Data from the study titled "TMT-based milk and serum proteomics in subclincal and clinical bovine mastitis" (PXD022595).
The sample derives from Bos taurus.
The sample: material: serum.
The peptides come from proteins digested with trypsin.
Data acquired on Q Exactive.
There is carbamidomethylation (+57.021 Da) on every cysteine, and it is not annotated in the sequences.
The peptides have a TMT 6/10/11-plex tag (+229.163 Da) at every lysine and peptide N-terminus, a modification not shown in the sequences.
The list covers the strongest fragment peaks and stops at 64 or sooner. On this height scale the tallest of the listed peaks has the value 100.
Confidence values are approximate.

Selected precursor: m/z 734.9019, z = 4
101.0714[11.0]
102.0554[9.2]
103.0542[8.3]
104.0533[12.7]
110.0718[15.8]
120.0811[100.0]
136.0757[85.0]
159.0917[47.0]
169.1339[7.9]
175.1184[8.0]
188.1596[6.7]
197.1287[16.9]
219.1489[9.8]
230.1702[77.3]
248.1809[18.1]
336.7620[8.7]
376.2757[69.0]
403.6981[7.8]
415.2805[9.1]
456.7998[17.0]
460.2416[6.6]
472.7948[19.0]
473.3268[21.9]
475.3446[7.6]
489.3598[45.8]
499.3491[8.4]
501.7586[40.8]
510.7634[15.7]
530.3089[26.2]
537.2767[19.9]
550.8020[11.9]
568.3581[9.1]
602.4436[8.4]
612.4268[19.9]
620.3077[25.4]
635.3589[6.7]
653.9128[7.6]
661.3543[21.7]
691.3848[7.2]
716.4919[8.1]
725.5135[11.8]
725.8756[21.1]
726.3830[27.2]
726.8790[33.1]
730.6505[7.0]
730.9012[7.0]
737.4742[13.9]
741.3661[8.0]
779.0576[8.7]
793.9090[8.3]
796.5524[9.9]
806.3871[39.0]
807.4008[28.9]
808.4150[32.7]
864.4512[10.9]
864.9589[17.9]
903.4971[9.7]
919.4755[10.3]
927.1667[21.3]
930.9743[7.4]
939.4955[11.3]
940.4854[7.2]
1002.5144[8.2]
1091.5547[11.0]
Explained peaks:
376.28,y1
489.36,y2
602.44,y3
716.49,y4
939.50,y13++
415.28,b3++
472.79,b4++
530.31,b5++
661.35,b7++
725.88,b8++
807.40,b9++
730.65,precursor-NH3++++
102.06,immonium E
104.05,immonium M
120.08,immonium F
136.08,immonium Y
230.17,intact tag
726.38,b8++ M+1
726.88,b8++ M+2
730.90,precursor-NH3++++ M+1
Proposed peptide: KLEDDFDEYIMVIENIIK + a sodium ion in place of a proton (+21.982 Da) (site open)
Reliability: 90%
Protein: Complement C3 (C3, Q2UVX4) | Species: Bos taurus | Measured neutral mass: 2935.578 Da